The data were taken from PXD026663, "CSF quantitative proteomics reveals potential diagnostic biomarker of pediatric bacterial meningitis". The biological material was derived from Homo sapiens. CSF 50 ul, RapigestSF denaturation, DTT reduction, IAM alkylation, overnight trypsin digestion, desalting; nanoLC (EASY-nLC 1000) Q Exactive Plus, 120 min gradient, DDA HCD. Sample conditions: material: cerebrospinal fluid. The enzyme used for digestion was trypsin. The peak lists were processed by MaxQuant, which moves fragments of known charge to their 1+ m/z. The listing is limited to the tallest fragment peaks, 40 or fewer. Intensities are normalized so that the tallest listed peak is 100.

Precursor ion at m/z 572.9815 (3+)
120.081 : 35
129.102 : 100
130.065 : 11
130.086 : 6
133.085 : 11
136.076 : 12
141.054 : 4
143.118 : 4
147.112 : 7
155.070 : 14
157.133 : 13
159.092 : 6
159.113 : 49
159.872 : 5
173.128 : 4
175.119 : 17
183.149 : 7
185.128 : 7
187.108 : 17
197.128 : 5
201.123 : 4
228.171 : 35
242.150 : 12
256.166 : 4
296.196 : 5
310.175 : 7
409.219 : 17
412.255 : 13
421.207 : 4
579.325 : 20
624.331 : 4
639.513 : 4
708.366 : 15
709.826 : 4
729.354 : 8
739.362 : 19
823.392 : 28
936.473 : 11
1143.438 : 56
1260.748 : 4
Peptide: LAGLGLQQLDEGLFSR (99%)
Molecular formula: C76H125N21O24
Intensity explained: 31%
Backbone bonds with an ion: 9 of 15
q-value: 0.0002
Protein match: Vasorin (VASN, Q6EMK4)
Position in protein: 199-214
Taxon: Homo sapiens
Order taken from the database: L1-A2, L4-G5, L6-Q8, G12-L13, F14-S15
Labelled peaks: immonium F = 120.081, a2 = 157.133, y1 = 175.119, b2 = 185.128, b3 = 242.150, y3 = 409.219, b5 = 412.255, y5 = 579.325, y6 = 708.366, y7 = 823.392, y8 = 936.473